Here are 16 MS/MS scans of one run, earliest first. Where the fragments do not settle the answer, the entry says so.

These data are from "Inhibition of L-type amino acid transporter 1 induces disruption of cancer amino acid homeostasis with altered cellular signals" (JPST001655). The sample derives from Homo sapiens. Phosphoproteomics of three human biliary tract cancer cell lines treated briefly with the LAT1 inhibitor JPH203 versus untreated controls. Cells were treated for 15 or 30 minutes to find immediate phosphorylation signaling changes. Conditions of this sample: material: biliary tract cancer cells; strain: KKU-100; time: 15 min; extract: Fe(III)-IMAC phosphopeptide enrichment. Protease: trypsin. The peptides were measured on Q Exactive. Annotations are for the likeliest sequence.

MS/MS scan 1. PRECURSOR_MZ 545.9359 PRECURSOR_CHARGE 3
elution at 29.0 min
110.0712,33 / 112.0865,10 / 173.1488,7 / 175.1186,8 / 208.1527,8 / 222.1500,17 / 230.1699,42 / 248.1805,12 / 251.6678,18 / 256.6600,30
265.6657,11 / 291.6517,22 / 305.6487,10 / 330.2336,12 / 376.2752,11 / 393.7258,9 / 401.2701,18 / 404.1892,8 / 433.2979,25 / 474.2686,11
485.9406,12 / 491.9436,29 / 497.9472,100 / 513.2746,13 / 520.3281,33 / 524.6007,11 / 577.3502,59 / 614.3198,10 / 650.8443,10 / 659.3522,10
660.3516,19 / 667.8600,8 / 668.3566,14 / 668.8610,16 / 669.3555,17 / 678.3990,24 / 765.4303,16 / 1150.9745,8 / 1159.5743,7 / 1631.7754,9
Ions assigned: imm(R-NH3) = 112.09, b2 2+ = 222.15, cleaved tag = 230.17, b3-H3PO4 2+ = 256.66, b3 2+ = 305.65, y1 = 376.28, y2 = 433.30, precursor-H3PO4 3+ = 513.27, y3 = 520.33, precursor-CH4SO 3+ = 524.60, y4 = 577.35, b4-H3PO4 = 659.35, y5 = 678.40, y6 = 765.43
Top candidate: [TMT6plex]-GRS[Phospho]M[Oxidation]NSTGSGK[TMT6plex], 0.98
Error: +0.3 ppm; Species: Homo sapiens

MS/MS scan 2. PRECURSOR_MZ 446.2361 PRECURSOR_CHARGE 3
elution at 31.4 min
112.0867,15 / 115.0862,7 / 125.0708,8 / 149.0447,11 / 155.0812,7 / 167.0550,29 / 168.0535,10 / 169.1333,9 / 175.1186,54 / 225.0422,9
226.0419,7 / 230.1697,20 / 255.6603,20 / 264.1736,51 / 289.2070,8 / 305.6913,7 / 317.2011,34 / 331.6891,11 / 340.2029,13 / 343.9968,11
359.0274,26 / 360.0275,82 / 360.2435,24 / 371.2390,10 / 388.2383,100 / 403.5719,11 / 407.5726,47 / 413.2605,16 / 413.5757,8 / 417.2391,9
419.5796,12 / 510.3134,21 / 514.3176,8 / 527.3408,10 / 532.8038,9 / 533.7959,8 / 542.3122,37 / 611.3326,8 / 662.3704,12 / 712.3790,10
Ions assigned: imm(R-NH3) = 112.09, internal PG = 155.08, y1 = 175.12, cleaved tag = 230.17, y4-NH3 2+ = 255.66, y4 2+ = 264.17, a1 = 289.21, y5-H3PO4 2+ = 305.69, b1 = 317.20, a2 = 360.24, b2 = 388.24, y3-NH3 = 413.26, precursor-H3PO4 3+ = 413.58, y4-NH3 = 510.31, a4 = 514.32, y4 = 527.34, b9-H3PO4 2+ = 532.80, b4 = 542.31, b5-H2O = 611.33, b6-H3PO4 = 712.38
Top candidate: [TMT6plex]-SAPGST[Phospho]PVRR, 0.95; alternatively [TMT6plex]-SAPGS[Phospho]TPVRR, 0.05
The peaks do not settle the modification site.
Error: +0.1 ppm; Species: Homo sapiens

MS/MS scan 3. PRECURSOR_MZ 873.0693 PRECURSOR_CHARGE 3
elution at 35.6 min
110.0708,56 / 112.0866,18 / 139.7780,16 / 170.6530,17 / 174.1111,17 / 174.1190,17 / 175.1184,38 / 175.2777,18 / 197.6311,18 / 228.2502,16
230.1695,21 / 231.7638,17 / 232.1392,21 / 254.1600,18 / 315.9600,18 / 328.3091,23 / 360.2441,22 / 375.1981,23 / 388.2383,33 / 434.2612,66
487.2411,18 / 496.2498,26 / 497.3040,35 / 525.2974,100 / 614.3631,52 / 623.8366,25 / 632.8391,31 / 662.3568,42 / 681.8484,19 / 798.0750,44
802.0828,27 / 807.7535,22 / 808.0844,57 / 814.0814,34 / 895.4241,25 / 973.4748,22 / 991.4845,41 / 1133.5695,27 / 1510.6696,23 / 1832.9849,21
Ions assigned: imm(H) = 110.07, imm(R-NH3) = 112.09, y1 = 175.12, cleaved tag = 230.17, y2 = 232.14, internal PR = 254.16, a2 = 360.24, b5 2+ = 375.20, b2 = 388.24, y8 2+ = 434.26, b7-H2O 2+ = 487.24, b7 2+ = 496.25, a3 = 497.30, b3 = 525.30, y6 = 614.36, y13-H3PO4 2+ = 632.84, b4 = 662.36, b7-H2O = 973.47, b7 = 991.48
Top candidate: [TMT6plex]-GTHHSQNPS[Phospho]PGSSS[Phospho]PRPSVVGR, 0.75; alternatively none of these, 0.25

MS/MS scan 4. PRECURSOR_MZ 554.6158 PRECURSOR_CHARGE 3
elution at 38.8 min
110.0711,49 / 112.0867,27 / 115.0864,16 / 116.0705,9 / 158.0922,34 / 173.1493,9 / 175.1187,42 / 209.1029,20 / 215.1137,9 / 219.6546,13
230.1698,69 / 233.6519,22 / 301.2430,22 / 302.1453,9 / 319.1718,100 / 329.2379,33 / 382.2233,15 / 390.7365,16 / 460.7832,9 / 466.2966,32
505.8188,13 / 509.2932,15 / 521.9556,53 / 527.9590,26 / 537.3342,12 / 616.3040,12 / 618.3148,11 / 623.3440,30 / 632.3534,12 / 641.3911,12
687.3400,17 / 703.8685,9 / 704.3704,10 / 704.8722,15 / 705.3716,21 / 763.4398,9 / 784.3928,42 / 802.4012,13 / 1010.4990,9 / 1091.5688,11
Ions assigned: imm(H) = 110.07, imm(R-NH3) = 112.09, y1-NH3 = 158.09, y1 = 175.12, internal HA = 209.10, y2-NH3 = 215.11, cleaved tag = 230.17, b2 2+ = 233.65, a1 = 301.24, y3-NH3 = 302.15, y3 = 319.17, b1 = 329.24, b5-NH3 2+ = 382.22, b5 2+ = 390.74, b2 = 466.30, b8-H3PO4 2+ = 509.29, precursor-H3PO4 3+ = 521.96, b3 = 537.33, y6-H3PO4 = 616.30, y12-H3PO4 2+ = 618.31, b10-H3PO4 2+ = 623.34, y7-H3PO4 = 687.34, b5-NH3 = 763.44, y8-H3PO4 = 784.39
Top candidate: [TMT6plex]-VHASRPAS[Phospho]LDSGR, 0.99
Error: +0.4 ppm; Species: Homo sapiens

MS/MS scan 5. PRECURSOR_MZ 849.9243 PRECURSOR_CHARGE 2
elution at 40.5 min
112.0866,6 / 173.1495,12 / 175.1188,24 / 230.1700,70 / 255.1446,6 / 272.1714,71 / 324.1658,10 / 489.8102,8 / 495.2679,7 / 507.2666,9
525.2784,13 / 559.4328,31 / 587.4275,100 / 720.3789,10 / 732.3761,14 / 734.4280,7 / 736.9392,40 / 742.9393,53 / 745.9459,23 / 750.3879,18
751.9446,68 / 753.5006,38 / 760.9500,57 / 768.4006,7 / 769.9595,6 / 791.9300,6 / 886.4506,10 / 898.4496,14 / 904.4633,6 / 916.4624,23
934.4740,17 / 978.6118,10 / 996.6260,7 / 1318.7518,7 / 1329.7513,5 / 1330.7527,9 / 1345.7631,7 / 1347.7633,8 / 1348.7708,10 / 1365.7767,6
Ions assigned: imm(R-NH3) = 112.09, y1 = 175.12, cleaved tag = 230.17, y2-NH3 = 255.14, y2 = 272.17, b5-H3PO4 2+ = 489.81, y5-H3PO4 = 525.28, a1 = 559.43, b1 = 587.43, y7-H3PO4 = 750.39, b3-H3PO4 = 753.50, b5-H3PO4 = 978.61
Top candidate: [TMT6plex]-K[TMT6plex]PS[Phospho]PQPSS[Phospho]PR, 0.95; alternatively [TMT6plex]-K[TMT6plex]PS[Phospho]PQPS[Phospho]SPR, 0.05
The peaks do not settle the modification site.
Error: +1.9 ppm; Species: Homo sapiens

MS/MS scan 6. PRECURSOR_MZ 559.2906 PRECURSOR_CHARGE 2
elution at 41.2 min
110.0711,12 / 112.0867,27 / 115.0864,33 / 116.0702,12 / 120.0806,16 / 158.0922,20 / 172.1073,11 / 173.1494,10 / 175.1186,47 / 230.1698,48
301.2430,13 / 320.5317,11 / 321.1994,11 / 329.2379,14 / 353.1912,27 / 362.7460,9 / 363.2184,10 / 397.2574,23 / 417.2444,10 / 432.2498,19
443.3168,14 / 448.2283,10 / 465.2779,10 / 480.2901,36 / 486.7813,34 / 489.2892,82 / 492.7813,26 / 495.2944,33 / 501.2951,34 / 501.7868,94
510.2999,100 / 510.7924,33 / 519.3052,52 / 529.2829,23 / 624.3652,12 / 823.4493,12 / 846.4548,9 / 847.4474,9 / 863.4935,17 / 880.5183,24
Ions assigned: imm(R-NH3) = 112.09, imm(F) = 120.08, y1-NH3 = 158.09, y1 = 175.12, cleaved tag = 230.17, a1 = 301.24, b4-H3PO4 2+ = 321.20, b1 = 329.24, y4-H3PO4 = 448.23, precursor-H3PO4 2+ = 510.30
Top candidate: [TMT6plex]-VRSS[Phospho]FGR, 0.80; alternatively [TMT6plex]-VRS[Phospho]SFGR, 0.15
The peaks do not settle the modification site.
Species: Homo sapiens

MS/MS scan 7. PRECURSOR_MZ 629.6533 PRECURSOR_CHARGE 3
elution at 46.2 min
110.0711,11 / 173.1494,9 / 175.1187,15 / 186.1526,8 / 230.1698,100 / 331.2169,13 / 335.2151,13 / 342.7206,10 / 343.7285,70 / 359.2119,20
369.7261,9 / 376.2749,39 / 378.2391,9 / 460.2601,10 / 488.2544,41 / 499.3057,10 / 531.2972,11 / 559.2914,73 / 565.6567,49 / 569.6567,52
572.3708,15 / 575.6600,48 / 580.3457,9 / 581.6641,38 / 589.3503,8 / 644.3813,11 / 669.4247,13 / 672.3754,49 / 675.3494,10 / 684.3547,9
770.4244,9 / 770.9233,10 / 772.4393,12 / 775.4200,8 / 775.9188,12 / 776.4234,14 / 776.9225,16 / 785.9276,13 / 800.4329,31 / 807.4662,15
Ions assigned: cleaved tag = 230.17, a1 = 331.22, y4-NH3 2+ = 335.22, y4 2+ = 343.73, b1 = 359.21, y1 = 376.27, y5-H3PO4 2+ = 378.24, a2 = 460.26, b2 = 488.25, a3 = 531.30, b3 = 559.29, y3-NH3 = 572.37, a4 = 644.38, y4-NH3 = 669.42, b4 = 672.38, a5 = 772.44, b5 = 800.43
Top candidate: [TMT6plex]-EEALQM[Oxidation]SS[Phospho]PGRK[TMT6plex], 0.90; alternatively [TMT6plex]-EEALQM[Oxidation]S[Phospho]SPGRK[TMT6plex], 0.05
The peaks do not settle the modification site.
Error: +0.3 ppm; Species: Homo sapiens

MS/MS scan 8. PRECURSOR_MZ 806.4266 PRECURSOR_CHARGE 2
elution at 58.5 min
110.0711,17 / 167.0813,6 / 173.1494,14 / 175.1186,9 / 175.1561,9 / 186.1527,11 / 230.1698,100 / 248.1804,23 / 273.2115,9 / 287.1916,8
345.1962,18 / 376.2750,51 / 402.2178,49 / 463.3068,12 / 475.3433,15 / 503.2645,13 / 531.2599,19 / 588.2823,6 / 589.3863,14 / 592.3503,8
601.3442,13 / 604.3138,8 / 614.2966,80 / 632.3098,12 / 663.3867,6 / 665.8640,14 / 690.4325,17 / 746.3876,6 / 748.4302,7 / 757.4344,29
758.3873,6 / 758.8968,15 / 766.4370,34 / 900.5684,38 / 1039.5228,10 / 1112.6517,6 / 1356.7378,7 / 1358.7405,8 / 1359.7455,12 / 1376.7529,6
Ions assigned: cleaved tag = 230.17, b1 = 287.19, y1 = 376.28, b2 = 402.22, y2 = 475.34, a3 = 503.26, b3 = 531.26, y3 = 589.39, b4-H3PO4 = 614.30, y4 = 690.43, precursor-H3PO4 2+ = 757.43, y6 = 900.57, b8-H3PO4 = 1039.52, y8-H3PO4 = 1112.65
Top candidate: [TMT6plex]-GDET[Phospho]PLTNVK[TMT6plex], 0.99
Error: +4.0 ppm; Species: Homo sapiens

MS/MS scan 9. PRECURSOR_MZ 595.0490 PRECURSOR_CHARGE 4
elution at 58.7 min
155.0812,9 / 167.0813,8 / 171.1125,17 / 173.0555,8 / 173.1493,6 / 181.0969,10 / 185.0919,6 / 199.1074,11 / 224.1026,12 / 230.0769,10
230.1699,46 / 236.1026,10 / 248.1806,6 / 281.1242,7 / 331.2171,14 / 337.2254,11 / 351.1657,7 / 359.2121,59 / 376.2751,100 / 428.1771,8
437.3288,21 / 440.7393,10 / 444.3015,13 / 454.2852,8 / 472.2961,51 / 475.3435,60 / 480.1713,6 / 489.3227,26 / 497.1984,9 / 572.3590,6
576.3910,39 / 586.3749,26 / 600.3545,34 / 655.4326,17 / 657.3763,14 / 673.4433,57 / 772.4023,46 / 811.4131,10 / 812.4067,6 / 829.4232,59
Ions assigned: internal GP = 155.08, internal PS-H2O = 167.08, internal PT-CO = 171.11, internal GD = 173.06, internal PT-H2O = 181.10, internal PS = 185.09, internal PT = 199.11, internal ND = 230.08, cleaved tag = 230.17, a1 = 331.22, y4 2+ = 337.23, b1 = 359.21, y1 = 376.28, internal PTND = 428.18, a2 = 444.30, b2-H2O = 454.29, b2 = 472.30, y2 = 475.34, a3 = 572.36, y3 = 576.39, b3 = 600.35, y4-H2O = 655.43, b4 = 657.38, y4 = 673.44, b5 = 772.40, b6-H2O = 811.41, b6 = 829.42
Top candidate: [TMT6plex]-ELQGDGPPSS[Phospho]PTNDPTVK[TMT6plex], 0.70; alternatively [TMT6plex]-ELQGDGPPS[Phospho]SPTNDPTVK[TMT6plex], 0.15; alternatively [TMT6plex]-ELQGDGPPSSPT[Phospho]NDPTVK[TMT6plex], 0.10
The peaks do not settle the modification site.
Species: Homo sapiens

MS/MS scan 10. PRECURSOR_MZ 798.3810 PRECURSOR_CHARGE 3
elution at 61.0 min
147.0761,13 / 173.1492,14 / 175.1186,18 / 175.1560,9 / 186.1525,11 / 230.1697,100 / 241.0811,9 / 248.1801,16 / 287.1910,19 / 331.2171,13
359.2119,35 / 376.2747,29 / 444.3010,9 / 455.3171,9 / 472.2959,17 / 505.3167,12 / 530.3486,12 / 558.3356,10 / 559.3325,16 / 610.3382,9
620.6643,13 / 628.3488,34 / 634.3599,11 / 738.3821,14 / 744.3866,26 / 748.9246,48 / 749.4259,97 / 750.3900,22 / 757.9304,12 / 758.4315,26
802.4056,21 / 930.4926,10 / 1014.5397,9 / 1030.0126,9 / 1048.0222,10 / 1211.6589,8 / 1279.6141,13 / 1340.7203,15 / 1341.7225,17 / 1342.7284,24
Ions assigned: cleaved tag = 230.17, a1 = 331.22, b1 = 359.21, y1 = 376.27, a2 = 444.30, b2 = 472.30, y3-CH4SO = 530.35, b3 = 559.33, b4-H3PO4 = 628.35, y9-CH4SO = 1279.61
Top candidate: [TMT6plex]-EISS[Phospho]PARPC[Carbamidomethyl]SFEEAM[Oxidation]K[TMT6plex], 0.80; alternatively [TMT6plex]-EISSPARPC[Carbamidomethyl]S[Phospho]FEEAM[Oxidation]K[TMT6plex], 0.05
The peaks do not settle the modification site.
Species: Homo sapiens

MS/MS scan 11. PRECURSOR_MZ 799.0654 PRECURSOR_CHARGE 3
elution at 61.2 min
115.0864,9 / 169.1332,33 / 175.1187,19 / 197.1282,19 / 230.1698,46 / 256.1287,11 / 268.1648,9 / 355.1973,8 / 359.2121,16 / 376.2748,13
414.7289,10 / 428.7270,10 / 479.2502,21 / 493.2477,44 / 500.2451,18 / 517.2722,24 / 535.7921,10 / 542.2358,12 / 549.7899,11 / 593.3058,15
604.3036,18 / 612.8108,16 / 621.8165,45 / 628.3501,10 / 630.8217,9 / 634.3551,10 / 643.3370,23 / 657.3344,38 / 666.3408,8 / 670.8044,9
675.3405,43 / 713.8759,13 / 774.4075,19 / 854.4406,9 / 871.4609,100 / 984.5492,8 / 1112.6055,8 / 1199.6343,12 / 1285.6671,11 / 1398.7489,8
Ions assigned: internal PV-CO = 169.13, y1 = 175.12, internal PV = 197.13, cleaved tag = 230.17, internal ASP = 256.13, internal PVA = 268.16, internal PVAS = 355.20, b6-H3PO4 2+ = 428.73, b7-H3PO4 2+ = 493.25, y5-NH3 = 500.25, y5 = 517.27, b7 2+ = 542.24, b8-H3PO4 2+ = 549.79, b9-H3PO4 2+ = 593.31, y6 = 604.30, b10-H3PO4 2+ = 621.82, y7-H2O = 657.33, b10 2+ = 670.80, y7 = 675.34, b12-H3PO4 2+ = 713.88, y8 = 774.41, y9-NH3 = 854.44, y9 = 871.46, y10 = 984.55, y12 = 1112.61, y13 = 1199.63
Top candidate: [TMT6plex]-S[Phospho]SRGQEEISGALPVASPASSR, 0.70; alternatively [TMT6plex]-SS[Phospho]RGQEEISGALPVASPASSR, 0.30
The peaks do not settle the modification site.
Species: Homo sapiens

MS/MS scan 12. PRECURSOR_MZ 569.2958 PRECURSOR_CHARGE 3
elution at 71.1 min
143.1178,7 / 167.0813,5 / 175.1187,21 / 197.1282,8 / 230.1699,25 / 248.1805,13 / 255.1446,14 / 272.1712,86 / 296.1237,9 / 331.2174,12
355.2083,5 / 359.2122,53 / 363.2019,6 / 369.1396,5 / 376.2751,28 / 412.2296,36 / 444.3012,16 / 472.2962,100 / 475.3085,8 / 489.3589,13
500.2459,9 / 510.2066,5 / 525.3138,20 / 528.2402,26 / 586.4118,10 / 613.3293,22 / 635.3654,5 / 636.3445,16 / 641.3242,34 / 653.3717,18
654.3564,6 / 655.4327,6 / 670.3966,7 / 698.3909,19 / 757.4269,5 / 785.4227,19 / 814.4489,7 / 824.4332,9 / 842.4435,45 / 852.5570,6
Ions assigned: y1 = 175.12, cleaved tag = 230.17, y2-NH3 = 255.14, y2 = 272.17, a1 = 331.22, y3-H3PO4 = 355.21, b1 = 359.21, y4-H3PO4 = 412.23, a2 = 444.30, b2 = 472.30, y4 = 510.21, y5-H3PO4 = 525.31, y6-H3PO4 = 653.37, a4 = 670.40, b4 = 698.39, a5 = 757.43, b5 = 785.42, a6 = 814.45, b6-H2O = 824.43, b6 = 842.44
Top candidate: [TMT6plex]-ELPESGIQLGT[Phospho]PR, 0.99
Error: +0.3 ppm; Species: Homo sapiens

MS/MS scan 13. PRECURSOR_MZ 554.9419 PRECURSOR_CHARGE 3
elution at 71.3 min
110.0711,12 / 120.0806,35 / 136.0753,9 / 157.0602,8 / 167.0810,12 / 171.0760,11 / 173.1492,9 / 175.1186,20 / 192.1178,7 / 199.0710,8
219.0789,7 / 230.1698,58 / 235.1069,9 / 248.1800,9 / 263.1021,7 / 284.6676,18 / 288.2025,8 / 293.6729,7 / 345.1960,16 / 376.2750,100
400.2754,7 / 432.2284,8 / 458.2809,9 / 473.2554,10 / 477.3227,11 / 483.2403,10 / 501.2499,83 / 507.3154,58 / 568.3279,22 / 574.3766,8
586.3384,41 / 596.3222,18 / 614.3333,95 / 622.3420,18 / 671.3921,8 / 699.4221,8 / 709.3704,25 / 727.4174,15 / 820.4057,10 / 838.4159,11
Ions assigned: cleaved tag = 230.17, b1 = 345.20, y1 = 376.28, b2 = 432.23, b3-H3PO4 = 501.25, y2 = 507.32, b4-H3PO4 = 614.33, y3 = 622.34, y4 = 709.37, b5-H3PO4 = 727.42, y5-H2O = 820.41, y5 = 838.42
Top candidate: [TMT6plex]-DSS[Phospho]LLESDMK[TMT6plex], 0.98
Error: +3.0 ppm; Species: Homo sapiens

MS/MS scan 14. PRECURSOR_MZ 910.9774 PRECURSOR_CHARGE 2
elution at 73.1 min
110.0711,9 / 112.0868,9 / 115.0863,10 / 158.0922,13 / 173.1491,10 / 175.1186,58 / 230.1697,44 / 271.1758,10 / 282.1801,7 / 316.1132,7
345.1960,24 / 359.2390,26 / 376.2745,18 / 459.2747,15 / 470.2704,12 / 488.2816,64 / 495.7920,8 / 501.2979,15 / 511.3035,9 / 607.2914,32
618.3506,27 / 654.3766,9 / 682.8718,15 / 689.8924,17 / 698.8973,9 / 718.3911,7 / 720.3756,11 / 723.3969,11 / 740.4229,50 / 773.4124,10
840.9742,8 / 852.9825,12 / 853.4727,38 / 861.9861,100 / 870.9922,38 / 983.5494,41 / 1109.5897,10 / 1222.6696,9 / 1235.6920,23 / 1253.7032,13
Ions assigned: imm(R-NH3) = 112.09, y1-NH3 = 158.09, y1 = 175.12, cleaved tag = 230.17, y2-NH3 = 271.18, internal PLA = 282.18, internal DEA = 316.11, b1 = 345.20, y3 = 359.24, y4-H2O = 470.27, y4 = 488.28, b2 = 501.30, b8-H3PO4 2+ = 511.30, b10-H3PO4 2+ = 618.35, b4-NH3 = 654.38, b11-H3PO4 2+ = 682.87, y13-H3PO4 2+ = 689.89, b12-H3PO4 2+ = 718.39, b5-H3PO4 = 740.42, y7 = 773.41, precursor-H3PO4 2+ = 861.99, y9 = 983.55, y11-H3PO4 = 1109.59, y12-H3PO4 = 1222.67, b10-H3PO4 = 1235.69
Top candidate: [TMT6plex]-DRLGS[Phospho]PLAVDEALR, 0.99
Error: +0.3 ppm; Species: Homo sapiens

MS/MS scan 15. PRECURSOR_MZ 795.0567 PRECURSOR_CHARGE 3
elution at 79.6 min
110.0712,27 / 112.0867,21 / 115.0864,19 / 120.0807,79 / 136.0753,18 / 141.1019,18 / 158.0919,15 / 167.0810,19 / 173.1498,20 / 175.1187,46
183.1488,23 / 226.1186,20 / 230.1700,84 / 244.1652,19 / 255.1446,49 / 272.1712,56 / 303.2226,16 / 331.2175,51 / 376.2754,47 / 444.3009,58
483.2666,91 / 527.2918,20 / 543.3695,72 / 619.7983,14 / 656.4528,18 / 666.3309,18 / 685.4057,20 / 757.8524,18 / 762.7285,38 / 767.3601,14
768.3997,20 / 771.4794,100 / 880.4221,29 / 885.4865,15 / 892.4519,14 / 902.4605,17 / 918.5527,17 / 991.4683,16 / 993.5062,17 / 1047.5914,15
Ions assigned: imm(R-NH3) = 112.09, imm(F) = 120.08, y1-NH3 = 158.09, y1 = 175.12, cleaved tag = 230.17, y2-NH3 = 255.14, y2 = 272.17, a1 = 303.22, b1 = 331.22, b2 = 444.30, y4 = 483.27, b3 = 543.37, y11-H3PO4 2+ = 619.80, b4 = 656.45, y6-H3PO4 = 666.33, y13-H3PO4 2+ = 757.85, b5 = 771.48, b6 = 918.55, b7 = 1047.59
Top candidate: [TMT6plex]-TLVLDFETEGERNS[Phospho]PNPR, 0.98
Error: +2.6 ppm; Species: Homo sapiens

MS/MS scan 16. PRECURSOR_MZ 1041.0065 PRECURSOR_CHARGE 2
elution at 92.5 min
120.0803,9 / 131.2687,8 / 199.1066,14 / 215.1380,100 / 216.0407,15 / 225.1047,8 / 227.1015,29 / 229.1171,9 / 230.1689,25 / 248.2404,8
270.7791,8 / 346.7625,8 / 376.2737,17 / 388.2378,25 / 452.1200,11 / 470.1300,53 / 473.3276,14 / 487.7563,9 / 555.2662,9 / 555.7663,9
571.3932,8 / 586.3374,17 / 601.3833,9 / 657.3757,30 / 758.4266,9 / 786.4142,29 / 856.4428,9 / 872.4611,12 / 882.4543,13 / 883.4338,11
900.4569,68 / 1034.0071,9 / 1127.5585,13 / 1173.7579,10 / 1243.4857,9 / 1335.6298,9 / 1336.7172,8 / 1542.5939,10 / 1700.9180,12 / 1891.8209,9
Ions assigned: internal TP = 199.11, y2 = 215.14, imm(Y(ph)) = 216.04, internal PE = 227.10, internal LD = 229.12, cleaved tag = 230.17, b2 = 388.24, internal PEY[Phospho]-H2O = 452.12, internal PEY[Phospho] = 470.13, b4 = 586.34, b5 = 657.38, a6 = 758.43, b6 = 786.41, a7 = 872.46, b7-H2O = 882.45, b7-NH3 = 883.43, b7 = 900.46
Top candidate: [TMT6plex]-GTPTAENPEY[Phospho]LGLDVPV, 0.90
Error: +0.8 ppm; Species: Homo sapiens